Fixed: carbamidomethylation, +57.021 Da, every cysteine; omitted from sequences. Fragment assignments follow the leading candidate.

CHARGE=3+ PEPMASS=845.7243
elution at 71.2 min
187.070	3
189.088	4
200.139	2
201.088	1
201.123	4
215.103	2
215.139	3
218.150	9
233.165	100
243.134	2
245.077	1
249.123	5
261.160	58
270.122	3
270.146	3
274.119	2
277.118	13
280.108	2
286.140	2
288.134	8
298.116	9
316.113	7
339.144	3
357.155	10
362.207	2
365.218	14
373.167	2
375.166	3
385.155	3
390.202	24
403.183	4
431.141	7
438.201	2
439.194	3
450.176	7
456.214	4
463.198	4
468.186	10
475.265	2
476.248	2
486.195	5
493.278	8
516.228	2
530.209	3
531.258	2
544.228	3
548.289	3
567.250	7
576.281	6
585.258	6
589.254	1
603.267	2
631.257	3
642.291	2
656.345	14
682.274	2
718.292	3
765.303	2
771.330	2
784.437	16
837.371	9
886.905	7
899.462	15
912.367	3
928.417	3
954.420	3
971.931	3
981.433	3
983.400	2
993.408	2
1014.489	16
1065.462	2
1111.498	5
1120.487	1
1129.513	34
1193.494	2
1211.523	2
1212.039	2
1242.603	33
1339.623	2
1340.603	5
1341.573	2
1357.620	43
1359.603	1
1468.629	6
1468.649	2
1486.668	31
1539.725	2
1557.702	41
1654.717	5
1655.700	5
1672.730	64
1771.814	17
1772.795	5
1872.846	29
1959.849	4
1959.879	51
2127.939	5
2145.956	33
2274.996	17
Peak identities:
a2: 233.165
y14: 1672.730
b2: 261.160
y17: 1959.879
y11: 1357.620
y13: 1557.702
y9: 1129.513
y10: 1242.603
y18: 2145.956
y12: 1486.668
y16: 1872.846
b3: 390.202
y19: 2274.996
y15: 1771.814
y6: 784.437
y8: 1014.489
y7: 899.462
y5: 656.345
y3: 365.218
int. FE: 277.118
int. WST-H2O: 357.155
y2: 218.150
y4: 493.278
int. DAED: 431.141
int. DAE: 316.113
b4: 576.281
y14-NH3: 1655.700
int. FE-CO: 249.123
y18-H2O: 2127.939
y9-H2O: 1111.498
y14-H2O: 1654.717
y11-NH3: 1340.603
int. STVD: 403.183
y2-NH3: 201.123
int. ST: 189.088
int. FEW: 463.198
y17-NH3++: 971.931
y16-NH3++: 928.417
int. DA: 187.070
int. WST: 375.166
a4: 548.289
int. YQF: 439.194
y12-H2O: 1468.649
a3: 362.207
int. WS: 274.119
int. VD: 215.103
y11-H2O: 1339.623
y4-NH3: 476.248
y2-H2O: 200.139
int. VDA: 286.140
y4-H2O: 475.265
int. AE: 201.088
int. ED: 245.077
Peptide: LFEWSTVDAEDIDDDKYQFAK, 99%
Modified residues: none | Intensity explained: 83% | Bond coverage: 18 of 20 | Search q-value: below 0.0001 | Protein: Importin N-terminal domain-containing protein (SMACR_03497, A0A8S8ZF36) | Neutral mass: 2534.151 Da | Residues whose order the peaks leave open: L1-F2, A20-K21

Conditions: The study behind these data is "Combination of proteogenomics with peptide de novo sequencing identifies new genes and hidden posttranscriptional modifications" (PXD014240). The sample was taken from Sordaria macrospora. Recorded for this sample: strain: R19027 (wild type); genotype: wild type; genome: PRJNA391581; material: mycelium; time: 7 days; medium: BMM liquid medium; method: trypsin digestion, pH 8. The protease here was trypsin.